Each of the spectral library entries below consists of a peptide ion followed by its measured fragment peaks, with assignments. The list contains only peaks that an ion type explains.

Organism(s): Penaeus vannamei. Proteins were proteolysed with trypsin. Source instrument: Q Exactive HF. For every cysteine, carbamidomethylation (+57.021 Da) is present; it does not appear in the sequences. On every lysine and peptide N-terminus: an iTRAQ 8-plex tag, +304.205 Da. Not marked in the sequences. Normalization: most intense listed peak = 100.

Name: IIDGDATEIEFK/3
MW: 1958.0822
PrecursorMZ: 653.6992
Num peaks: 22
102.055 25 immonium E
288.082 4 internal DGD
305.209 23 cleaved tag
390.296 5 a1
401.163 5 internal IDGD
418.292 49 b1
451.315 100 y1
531.378 26 b2
598.382 57 y2
620.314 7 y8-NH3++
646.406 19 b3
703.421 5 b4
709.422 12 y3-H2O
727.425 26 y3
818.454 36 b5
823.479 12 y4-NH3
840.514 12 y4
889.489 21 b6
972.522 21 b7-H2O
990.539 10 b7
1101.563 7 b8-H2O
1119.582 29 b8
Conf.: 99%

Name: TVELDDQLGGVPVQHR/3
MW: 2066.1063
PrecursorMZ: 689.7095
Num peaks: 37
101.071 9 immonium Q
102.055 5 immonium E
110.072 19 immonium H
129.102 7 internal GV-CO
157.097 7 internal GV
169.133 8 internal VP-CO
175.119 30 y1
197.128 6 internal VP
228.134 9 internal VQ
229.116 9 internal VE
231.063 7 internal DD
244.093 6 internal DQ
295.150 4 y2-NH3
312.176 6 y2
318.683 28 y5++
325.186 4 internal PVQ
344.143 6 internal LDD
359.117 4 internal DDQ
406.257 17 b1
440.233 12 y3
487.315 6 b2-H2O
505.326 25 b2
539.303 5 y4
619.329 8 y5-NH3
634.370 48 b3
636.358 100 y5
735.425 4 y6
747.456 17 b4
792.451 14 y7
832.449 4 y8-NH3
849.469 72 y8
862.482 20 b5
962.556 17 y9
977.505 23 b6
1073.593 6 y10-NH3
1105.567 29 b7
1332.696 6 b10
Conf.: 99%

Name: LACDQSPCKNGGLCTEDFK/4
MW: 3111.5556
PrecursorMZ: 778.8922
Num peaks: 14
133.043 15 immonium C(cam)
299.692 8 y2++
305.210 52 cleaved tag
418.294 48 b1
451.316 100 y1
489.331 28 b2
598.385 31 y2
649.364 12 b3
713.414 28 y3
764.392 60 b4
892.450 25 b5
943.495 12 y5
961.475 10 b6-H2O
979.477 17 b6
Conf.: 99%